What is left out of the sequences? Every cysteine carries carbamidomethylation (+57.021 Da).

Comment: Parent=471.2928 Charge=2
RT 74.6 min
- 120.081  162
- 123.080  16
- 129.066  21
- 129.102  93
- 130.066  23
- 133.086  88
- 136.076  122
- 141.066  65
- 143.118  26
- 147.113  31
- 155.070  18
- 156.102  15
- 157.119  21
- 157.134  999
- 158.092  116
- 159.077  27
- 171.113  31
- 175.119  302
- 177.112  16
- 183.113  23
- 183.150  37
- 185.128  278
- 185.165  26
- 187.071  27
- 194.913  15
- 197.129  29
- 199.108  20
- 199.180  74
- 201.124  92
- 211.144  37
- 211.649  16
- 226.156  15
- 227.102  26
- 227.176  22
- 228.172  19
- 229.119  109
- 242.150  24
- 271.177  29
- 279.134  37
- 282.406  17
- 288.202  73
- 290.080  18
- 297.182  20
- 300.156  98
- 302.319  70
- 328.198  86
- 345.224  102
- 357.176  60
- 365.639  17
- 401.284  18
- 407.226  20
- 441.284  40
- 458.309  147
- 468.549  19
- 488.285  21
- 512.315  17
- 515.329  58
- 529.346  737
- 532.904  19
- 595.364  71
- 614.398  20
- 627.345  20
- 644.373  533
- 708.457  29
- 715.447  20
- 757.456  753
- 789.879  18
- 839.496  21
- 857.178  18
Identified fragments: a2 157.134 | y7 757.456 | y5 529.346 | y6 644.373 | y1 175.119 | b2 185.128 | y4 458.309 | y1-NH3 158.092 | internal LD 229.119 | y3 345.224 | internal LDA 300.156 | internal LD-CO 201.124 | y3-NH3 328.198 | internal IL-CO 199.180 | y2 288.202 | internal DALG 357.176 | y4-NH3 441.284 | internal LG 171.113 | y2-NH3 271.177 | internal DA 187.071 | internal DA-CO 159.077 | internal LG-CO 143.118 | internal ALG 242.150 | internal IL 227.176 | y6-NH3 627.345 | y5-NH3 512.315
Suggested sequence: AILDALGLR
Posterior probability: 0.99
Share of listed intensity explained: 76%
Bond coverage: 7 of 8
From protein: Uncharacterized protein C6orf47 homolog (D17h6s53e, Q9Z1R4)
Position in protein: 203-211
Precursor neutral mass: 940.571 Da

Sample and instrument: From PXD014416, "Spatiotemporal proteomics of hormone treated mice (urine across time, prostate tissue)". The biological source of the sample is Mus musculus. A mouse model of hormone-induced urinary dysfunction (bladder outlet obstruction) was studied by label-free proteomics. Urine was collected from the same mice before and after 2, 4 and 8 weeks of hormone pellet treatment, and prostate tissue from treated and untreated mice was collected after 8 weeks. Recorded for this sample: material: prostate; treatment: untreated; time: 8 weeks. Protein cleavage by trypsin. Precursors were fragmented using HCD; instrument: Q Exactive.